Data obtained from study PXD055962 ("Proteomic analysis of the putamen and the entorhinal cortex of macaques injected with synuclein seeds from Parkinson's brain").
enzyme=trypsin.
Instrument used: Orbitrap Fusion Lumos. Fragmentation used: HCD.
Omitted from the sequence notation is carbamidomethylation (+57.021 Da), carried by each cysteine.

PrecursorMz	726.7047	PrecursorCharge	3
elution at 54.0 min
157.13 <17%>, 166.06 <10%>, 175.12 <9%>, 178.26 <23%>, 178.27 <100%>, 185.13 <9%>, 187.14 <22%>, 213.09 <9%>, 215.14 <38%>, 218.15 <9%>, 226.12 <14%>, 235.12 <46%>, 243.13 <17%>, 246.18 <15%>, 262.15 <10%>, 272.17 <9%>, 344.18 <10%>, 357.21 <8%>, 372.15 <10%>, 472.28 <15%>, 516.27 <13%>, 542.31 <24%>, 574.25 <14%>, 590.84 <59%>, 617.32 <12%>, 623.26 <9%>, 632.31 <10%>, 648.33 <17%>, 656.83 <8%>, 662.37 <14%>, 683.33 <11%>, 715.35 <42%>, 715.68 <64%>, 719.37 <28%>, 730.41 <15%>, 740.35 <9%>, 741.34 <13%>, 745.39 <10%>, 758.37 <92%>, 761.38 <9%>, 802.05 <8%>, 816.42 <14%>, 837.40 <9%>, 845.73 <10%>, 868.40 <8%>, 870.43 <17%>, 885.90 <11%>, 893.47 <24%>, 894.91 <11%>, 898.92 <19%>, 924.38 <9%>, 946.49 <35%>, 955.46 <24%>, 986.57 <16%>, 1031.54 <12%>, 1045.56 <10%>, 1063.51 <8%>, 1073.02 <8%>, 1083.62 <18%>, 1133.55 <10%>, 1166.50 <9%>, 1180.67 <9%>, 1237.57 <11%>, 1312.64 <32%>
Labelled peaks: 175.12 -> y1, 262.15 -> y2, 648.33 -> y6, 719.37 -> y7, 946.49 -> y10, 1045.56 -> y11, 837.40 -> b7, 1133.55 -> b10
Top candidate: KTVTYEDPQAVGGLASALDSR
Reliability: high
Theoretical neutral mass: 2177.0964 Da
Error: -1.9 ppm
Explained intensity: 11%
Cleavages seen: 7 of 20
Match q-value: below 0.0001
Precursor neutral mass: 2177.092 Da
Order not shown by the fragments: K1-D7, P8-A10, G12-L14, S16-D19
Likely interfering peptide: TIEEYAICPDLK [z=2] - 215.14 -> b2, 344.18 -> b3, 472.28 -> y4, 632.31 -> y5, 745.39 -> y6, 816.42 -> y7, 1237.57 -> y10